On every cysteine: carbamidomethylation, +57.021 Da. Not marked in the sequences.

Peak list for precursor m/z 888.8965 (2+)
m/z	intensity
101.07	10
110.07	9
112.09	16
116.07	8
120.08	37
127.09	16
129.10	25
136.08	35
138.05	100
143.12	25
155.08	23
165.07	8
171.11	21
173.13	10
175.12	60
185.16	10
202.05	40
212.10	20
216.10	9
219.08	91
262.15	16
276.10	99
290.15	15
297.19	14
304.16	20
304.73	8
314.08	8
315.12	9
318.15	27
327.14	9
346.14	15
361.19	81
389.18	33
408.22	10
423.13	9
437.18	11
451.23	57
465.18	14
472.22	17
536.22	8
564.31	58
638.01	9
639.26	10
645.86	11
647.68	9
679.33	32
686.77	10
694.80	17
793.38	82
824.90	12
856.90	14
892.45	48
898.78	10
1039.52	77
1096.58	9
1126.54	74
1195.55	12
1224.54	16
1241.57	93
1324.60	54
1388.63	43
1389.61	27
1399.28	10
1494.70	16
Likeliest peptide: AM(+15.99)GNM(+15.99)NSFVNDIFER (probable)
PTMs: oxidation on M2 and oxidation on M5
Elemental formula: C74H113N21O26S2
Theoretical neutral mass: 1775.7607 Da
Error: +10.0 ppm
Bonds covered: 11 of 14
Source protein: Histone H2B type 1-N (H2BC15, Q32L48)
Precursor neutral mass: 1775.778 Da
Residues the ladder does not order: A1-M2, N4-N6
Ion assignments: {"b3": 276.10, "b2": 219.08, "y6": 793.38, "int. FVN": 361.19, "y8": 1039.52, "y9": 1126.54, "y1": 175.12, "y4": 564.31, "y3": 451.23, "y7": 892.45, "imm(F)": 120.08, "y5": 679.33, "b2-CH4SO": 155.08, "b3-CH4SO": 212.10, "y2": 304.16, "y13-CH4SO": 1494.70, "imm(R-NH3)": 112.09}

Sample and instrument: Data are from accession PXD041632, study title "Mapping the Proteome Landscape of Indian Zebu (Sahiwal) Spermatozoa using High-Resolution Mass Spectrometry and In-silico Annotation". The sample was obtained from Bos taurus. Proteins were proteolysed with trypsin. Instrument used: maXis.